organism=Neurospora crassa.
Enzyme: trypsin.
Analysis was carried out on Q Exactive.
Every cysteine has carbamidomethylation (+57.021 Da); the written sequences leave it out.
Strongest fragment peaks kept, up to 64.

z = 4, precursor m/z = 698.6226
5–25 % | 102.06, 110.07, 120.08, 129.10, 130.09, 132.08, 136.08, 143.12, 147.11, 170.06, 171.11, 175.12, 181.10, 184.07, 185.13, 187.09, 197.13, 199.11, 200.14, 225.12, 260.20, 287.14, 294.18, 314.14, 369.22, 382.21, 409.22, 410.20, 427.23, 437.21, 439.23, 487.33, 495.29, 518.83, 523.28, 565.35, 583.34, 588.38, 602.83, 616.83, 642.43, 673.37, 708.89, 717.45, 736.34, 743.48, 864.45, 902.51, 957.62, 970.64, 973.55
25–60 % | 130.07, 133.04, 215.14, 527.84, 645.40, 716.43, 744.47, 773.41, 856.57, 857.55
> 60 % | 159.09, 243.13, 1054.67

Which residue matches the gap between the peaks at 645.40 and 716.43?
The peaks are 71.03 apart, matching alanine (A) with residue mass 71.04.

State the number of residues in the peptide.
The peptide is 27 residues long.

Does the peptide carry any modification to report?
No modifications to list.

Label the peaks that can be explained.
102.06 is imm E; 110.07 is imm H; 129.10 is y1-H2O; 130.09 is y1-NH3; 133.04 is imm C(cam); 143.12 is a2; 147.11 is y1; 159.09 is imm W; 171.11 is b2; 260.20 is y2; 287.14 is int. AGTG; 409.22 is a4; 437.21 is b4; 487.33 is y5; 588.38 is y6; 616.83 is b12²⁺; 645.40 is y7; 673.37 is b13²⁺; 708.89 is b14²⁺; 716.43 is y8; 736.34 is b7; 773.41 is b15²⁺; 902.51 is y9; 973.55 is y10

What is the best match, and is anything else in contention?
AVEHPMAKPTAVLAEICAWAGTGAVLK (secure)

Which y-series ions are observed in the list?
y1, y2, y5, y6, y7, y8, y9 and y10.